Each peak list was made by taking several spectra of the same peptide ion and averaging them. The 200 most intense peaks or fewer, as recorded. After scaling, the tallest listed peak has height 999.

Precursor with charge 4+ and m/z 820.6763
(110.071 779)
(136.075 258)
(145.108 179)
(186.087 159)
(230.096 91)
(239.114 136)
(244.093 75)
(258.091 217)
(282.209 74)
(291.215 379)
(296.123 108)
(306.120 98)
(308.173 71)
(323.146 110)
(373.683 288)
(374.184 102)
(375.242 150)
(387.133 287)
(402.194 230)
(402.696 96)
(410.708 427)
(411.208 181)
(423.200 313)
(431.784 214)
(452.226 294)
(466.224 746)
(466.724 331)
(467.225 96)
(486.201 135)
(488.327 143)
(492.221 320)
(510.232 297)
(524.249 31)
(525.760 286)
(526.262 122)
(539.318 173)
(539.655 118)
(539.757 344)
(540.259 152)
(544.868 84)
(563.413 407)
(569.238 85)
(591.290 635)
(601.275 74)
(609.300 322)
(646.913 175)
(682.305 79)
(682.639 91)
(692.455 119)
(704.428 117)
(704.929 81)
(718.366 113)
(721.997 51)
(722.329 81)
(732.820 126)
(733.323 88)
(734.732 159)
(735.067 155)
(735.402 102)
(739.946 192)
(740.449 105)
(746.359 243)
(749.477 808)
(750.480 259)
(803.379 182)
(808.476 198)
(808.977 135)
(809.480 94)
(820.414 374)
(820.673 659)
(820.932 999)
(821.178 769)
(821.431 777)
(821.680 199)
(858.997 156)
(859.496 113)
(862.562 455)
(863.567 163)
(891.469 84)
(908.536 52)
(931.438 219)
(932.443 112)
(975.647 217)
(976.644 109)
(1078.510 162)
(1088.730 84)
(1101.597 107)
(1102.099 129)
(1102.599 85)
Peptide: [iTRAQ4plex]-YDSVHGQFPC[Carbamidomethyl]EVTHADGFLLIGEK[iTRAQ4plex]K[iTRAQ4plex]
Match confidence: near certain
PTMs: an iTRAQ 4-plex tag on the N-terminus, carbamidomethylation on C10, an iTRAQ 4-plex tag on K24 and an iTRAQ 4-plex tag on K25; Theoretical neutral mass: 3278.6760 Da; Matched intensity: 88%; Bond coverage: 22 of 24
Identified fragments: 110.071 is Imm-H; 136.075 is Imm-Y; 145.108 is cleaved tag; 186.087 is int(GQ); 230.096 is int(PC[Carbamidomethyl]-28); 239.114 is int(TH); 244.093 is int(ADG); 258.091 is int(PC[Carbamidomethyl]); 282.209 is y2^2; 291.215 is y1; 308.173 is b1; 323.146 is int(HGQ); 373.683 is b5^2; 374.184 is b5^2+i; 375.242 is y4^2; 387.133 is int(PC[Carbamidomethyl]E); 402.194 is b6^2; 402.696 is b6^2+i; 423.200 is b2; 431.784 is y5^2; 466.224 is b7^2; 466.724 is b7^2+i; 467.225 is int(EVTH); 486.201 is int(PC[Carbamidomethyl]EV); 488.327 is y6^2; 492.221 is b3-18; 510.232 is b3; 539.318 is y12^3; 539.655 is y12^3+i; 539.757 is b8^2; 540.259 is b8^2+i; 544.868 is y7^2; 563.413 is y2; 591.290 is b4-18; 601.275 is b14^3; 609.300 is b4; 646.913 is y9^2; 682.305 is b17^3; 682.639 is b17^3+i; 692.455 is y3; 704.428 is y10^2; 704.929 is y10^2+i; 718.366 is a5; 732.820 is b11^2; 733.323 is b11^2+i; 734.732 is y17^3; 735.067 is y17^3+i; 735.402 is y17^3+2i; 739.946 is y11^2; 740.449 is y11^2+i; 746.359 is b5; 749.477 is y4; 750.480 is y4+i; 803.379 is b6; 808.476 is y12^2; 808.977 is y12^2+i; 809.480 is y12^2+2i; 820.673 is parent^4; 820.932 is parent^4+i; 821.178 is parent^4+2i; 821.431 is parent^4+3i; 858.997 is y13^2; 859.496 is y13^2+i; 862.562 is y5; 863.567 is y5+i; 908.536 is y14^2; 931.438 is b7; 932.443 is b7+i; 975.647 is y6; 976.644 is y6+i; 1078.510 is b8; 1088.730 is y7; 1101.597 is y17^2; 1102.099 is y17^2+i; 1102.599 is y17^2+2i

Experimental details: Material from Plasmodium falciparum was analysed. MS/MS fragmentation: HCD.